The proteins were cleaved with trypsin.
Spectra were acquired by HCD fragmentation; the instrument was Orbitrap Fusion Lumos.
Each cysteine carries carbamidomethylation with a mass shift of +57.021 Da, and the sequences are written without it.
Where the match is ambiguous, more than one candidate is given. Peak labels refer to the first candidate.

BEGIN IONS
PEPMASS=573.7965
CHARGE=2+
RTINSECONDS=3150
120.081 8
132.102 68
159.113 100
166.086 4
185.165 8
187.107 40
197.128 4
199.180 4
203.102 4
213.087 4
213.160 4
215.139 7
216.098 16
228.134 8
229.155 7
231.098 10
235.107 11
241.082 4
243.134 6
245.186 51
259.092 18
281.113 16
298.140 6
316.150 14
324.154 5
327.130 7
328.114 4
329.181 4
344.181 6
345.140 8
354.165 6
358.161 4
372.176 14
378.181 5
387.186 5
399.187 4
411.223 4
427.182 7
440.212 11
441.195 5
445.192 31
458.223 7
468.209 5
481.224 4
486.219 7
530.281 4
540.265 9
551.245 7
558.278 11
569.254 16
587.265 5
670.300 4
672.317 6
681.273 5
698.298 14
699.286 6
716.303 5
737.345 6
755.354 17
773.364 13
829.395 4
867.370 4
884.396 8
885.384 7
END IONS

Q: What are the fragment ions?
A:
* 132.102 = y1
* 159.113 = a2
* 187.107 = b2
* 203.102 = internal-TE-CO
* 213.087 = internal-TE-H2O
* 215.139 = internal-EL-CO
* 216.098 = internal-NT
* 228.134 = internal-LN
* 231.098 = internal-TE
* 241.082 = internal-EE-H2O
* 243.134 = internal-EL
* 245.186 = y2
* 259.092 = internal-EE
* 298.140 = b3-H2O
* 316.150 = b3
* 327.130 = internal-NTE-H2O
* 329.181 = internal-LNT
* 344.181 = internal-TEL
* 345.140 = internal-NTE
* 354.165 = internal-EEL-H2O
* 358.161 = internal-VEE
* 372.176 = internal-EEL
* 427.182 = b4-H2O
* 445.192 = b4
* 458.223 = internal-ELNT
* 486.219 = internal-EELN
* 530.281 = a5
* 540.265 = b5-H2O
* 558.278 = b5
* 672.317 = b6
* 755.354 = b7-H2O
* 773.364 = b7
* 884.396 = b8-H2O
* 885.384 = b8-NH3

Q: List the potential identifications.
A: {"SVEELNTELL": "confident"}

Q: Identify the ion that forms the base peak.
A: The ion a2 accounts for m/z 159.113: the first 2 residues (SV), charge 1+, minus CO.

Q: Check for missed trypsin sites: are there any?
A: Zero missed sites.

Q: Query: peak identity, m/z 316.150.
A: The identity of the m/z 316.150 peak is b3: the first 3 residues (SVE), charge 1+.

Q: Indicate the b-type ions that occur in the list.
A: b2, b3, b4, b5, b6 and b7.